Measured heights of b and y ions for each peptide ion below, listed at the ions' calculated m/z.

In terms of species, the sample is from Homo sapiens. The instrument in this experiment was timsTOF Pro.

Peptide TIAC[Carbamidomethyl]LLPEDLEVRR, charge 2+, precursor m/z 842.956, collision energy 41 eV
  [286.176, 999] b3
  [559.291, 770] b5
  [672.375, 208] b6
  [672.415, 208] y5
  [787.442, 520] y6
  [1013.537, 500] y8
  [1239.706, 479] y10
  [1470.773, 229] y12

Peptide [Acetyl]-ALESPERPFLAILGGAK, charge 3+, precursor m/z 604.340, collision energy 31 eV
  [227.139, 204] b2
  [275.171, 148] y3
  [332.193, 436] y4
  [356.182, 189] b3
  [413.209, 97] b7(2+)
  [443.214, 77] b4
  [445.277, 305] y5
  [445.279, 138] y9(2+)
  [558.361, 114] y6
  [571.856, 176] y11(2+)
  [627.330, 80] b11(2+)
  [629.398, 159] y7
  [636.377, 146] y12(2+)
  [684.904, 440] y13(2+)
  [728.420, 728] y14(2+)
  [740.414, 24] b13(2+)
  [742.482, 54] y8
  [792.941, 999] y15(2+)
  [825.410, 107] b7
  [849.483, 90] y16(2+)
  [986.603, 90] y10
  [1253.652, 49] b11

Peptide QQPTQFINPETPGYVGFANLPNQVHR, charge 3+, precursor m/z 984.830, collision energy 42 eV
  [257.124, 90] b2
  [312.178, 368] y2
  [327.178, 518] y5(2+)
  [354.177, 488] b3
  [375.704, 668] y6(2+)
  [411.246, 240] y3
  [432.246, 473] y7(2+)
  [455.225, 428] b4
  [524.786, 443] y9(2+)
  [539.305, 165] y4
  [583.283, 98] b5
  [598.320, 188] y10(2+)
  [626.831, 413] y11(2+)
  [676.365, 661] y12(2+)
  [730.352, 346] b6
  [750.401, 699] y6
  [757.897, 451] y13(2+)
  [834.934, 999] y15(2+)
  [843.436, 488] b7
  [863.485, 541] y7
  [885.458, 631] y16(2+)
  [949.979, 548] y17(2+)
  [957.479, 879] b8
  [977.528, 556] y8
  [998.505, 714] y18(2+)
  [1048.565, 173] y9
  [1055.527, 466] y19(2+)
  [1112.069, 563] y20(2+)
  [1183.574, 83] b10
  [1185.603, 496] y21(2+)
  [1195.633, 218] y10
  [1249.632, 188] y22(2+)
  [1252.655, 285] y11
  [1284.622, 90] b11
  [1348.683, 691] y24(2+)
  [1351.723, 233] y12
  [1389.685, 346] b25(2+)
  [1668.860, 195] y15

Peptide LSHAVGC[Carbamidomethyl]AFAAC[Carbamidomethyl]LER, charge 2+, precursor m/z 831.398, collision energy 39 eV
  [304.162, 635] y2
  [338.182, 554] b3
  [409.219, 904] b4
  [508.288, 999] b5
  [565.309, 486] b6
  [648.313, 783] y5
  [719.350, 580] y6
  [796.377, 149] b8
  [866.419, 135] y7
  [937.456, 621] y8
  [943.445, 338] b9
  [1085.520, 162] b11
  [1097.487, 189] y9
  [1154.508, 513] y10
  [1245.550, 149] b12
  [1253.577, 338] y11
  [1324.614, 135] y12

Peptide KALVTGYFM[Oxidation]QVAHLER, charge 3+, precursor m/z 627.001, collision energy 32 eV
  [304.162, 351] y2
  [412.292, 125] b4
  [417.246, 375] y3
  [513.340, 298] b5
  [554.305, 202] y4
  [570.361, 317] b6
  [625.342, 999] y5
  [627.831, 264] b11(2+)
  [655.322, 480] y10(2+)
  [683.832, 399] y11(2+)
  [724.410, 370] y6
  [733.424, 355] b7
  [734.356, 389] y12(2+)
  [783.890, 480] y13(2+)
  [840.432, 48] y14(2+)
  [852.469, 341] y7
  [880.493, 264] b8
  [999.504, 264] y8
  [1027.528, 62] b9
  [1146.572, 48] y9
  [1155.587, 130] b10
  [1254.655, 240] b11
  [1566.773, 202] y13

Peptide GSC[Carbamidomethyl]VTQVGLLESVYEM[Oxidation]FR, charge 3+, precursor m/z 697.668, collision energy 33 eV
  [305.091, 322] b3
  [322.187, 329] y2
  [404.160, 297] b4
  [430.702, 999] y6(2+)
  [469.223, 171] y3
  [505.208, 285] b5
  [595.282, 417] y9(2+)
  [598.265, 348] y4
  [633.266, 316] b6
  [680.334, 398] y11(2+)
  [732.334, 607] b7
  [761.329, 715] y5
  [789.356, 145] b8
  [793.898, 424] y13(2+)
  [860.397, 443] y6
  [902.440, 392] b9
  [947.429, 373] y7
  [1015.524, 190] b10
  [1076.472, 221] y8
  [1189.556, 215] y9

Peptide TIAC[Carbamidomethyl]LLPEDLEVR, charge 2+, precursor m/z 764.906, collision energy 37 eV
  [215.139, 180] b2
  [274.187, 297] y2
  [286.176, 312] b3
  [403.230, 199] y3
  [446.207, 184] b4
  [516.314, 188] y4
  [559.291, 252] b5
  [631.341, 244] y5
  [672.375, 278] b6
  [760.384, 338] y6
  [857.436, 999] y7
  [970.520, 342] y8
  [1083.604, 158] y9
  [1243.635, 131] y10
  [1314.672, 195] y11

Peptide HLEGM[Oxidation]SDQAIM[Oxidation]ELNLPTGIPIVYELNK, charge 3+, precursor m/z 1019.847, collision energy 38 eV
  [251.150, 62] b2
  [261.156, 107] y2
  [374.240, 75] y3
  [393.658, 90] b7(2+)
  [437.214, 33] b4
  [457.687, 82] b8(2+)
  [488.279, 123] y8(2+)
  [493.206, 89] b9(2+)
  [503.282, 159] y4
  [544.821, 89] y9(2+)
  [549.748, 153] b10(2+)
  [573.332, 116] y10(2+)
  [584.250, 81] b5
  [623.266, 134] b11(2+)
  [666.346, 271] y5
  [671.282, 69] b6
  [672.382, 849] y12(2+)
  [687.787, 467] b12(2+)
  [728.924, 141] y13(2+)
  [744.329, 334] b13(2+)
  [765.414, 141] y6
  [785.946, 152] y14(2+)
  [786.309, 161] b7
  [801.350, 365] b14(2+)
  [842.488, 17] y15(2+)
  [857.892, 999] b15(2+)
  [878.498, 40] y7
  [906.419, 55] b16(2+)
  [907.009, 136] y16(2+)
  [914.367, 150] b8
  [956.943, 37] b17(2+)
  [975.551, 393] y8
  [980.527, 48] y17(2+)
  [985.404, 147] b9
  [985.453, 42] b18(2+)
  [1037.069, 91] y18(2+)
  [1041.995, 226] b19(2+)
  [1072.587, 105] y19(2+)
  [1088.635, 62] y9
  [1090.522, 85] b20(2+)
  [1098.488, 285] b10
  [1145.656, 114] y10
  [1147.064, 30] b21(2+)
  [1194.130, 33] y21(2+)
  [1196.598, 86] b22(2+)
  [1245.524, 40] b11
  [1246.704, 84] y11
  [1278.130, 77] b23(2+)
  [1339.674, 35] y24(2+)
  [1342.651, 95] b24(2+)
  [1343.757, 170] y12
  [1374.566, 45] b12
  [1399.193, 103] b25(2+)
  [1404.196, 63] y25(2+)
  [1456.841, 44] y13
  [1487.651, 69] b13
  [1570.884, 28] y14
  [1601.693, 13] b14

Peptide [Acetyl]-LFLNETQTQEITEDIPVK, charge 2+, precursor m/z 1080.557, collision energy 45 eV
  [303.170, 999] b2
  [343.234, 850] y3
  [416.254, 362] b3
  [456.318, 506] y4
  [530.297, 362] b4
  [571.345, 294] y5
  [659.340, 452] b5
  [700.388, 276] y6
  [760.388, 212] b6
  [801.435, 316] y7
  [888.446, 276] b7
  [914.519, 267] y8
  [989.494, 185] b8
  [1043.562, 203] y9
  [1117.552, 167] b9
  [1171.620, 312] y10
  [1246.595, 50] b10
  [1272.668, 249] y11
  [1359.679, 50] b11
  [1400.727, 208] y12
  [1460.727, 45] b12
  [1501.774, 344] y13
  [1630.817, 90] y14

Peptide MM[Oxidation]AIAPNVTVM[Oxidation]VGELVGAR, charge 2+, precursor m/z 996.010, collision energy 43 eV
  [279.083, 413] b2
  [303.178, 317] y3
  [350.120, 999] b3
  [402.246, 69] y4
  [463.204, 882] b4
  [534.241, 889] b5
  [701.394, 448] y7
  [800.462, 523] y8
  [844.406, 227] b8
  [945.453, 324] b9
  [947.498, 289] y9
  [1046.566, 158] y10
  [1147.614, 400] y11
  [1246.682, 165] y12
  [1290.625, 289] b12
  [1457.778, 544] y14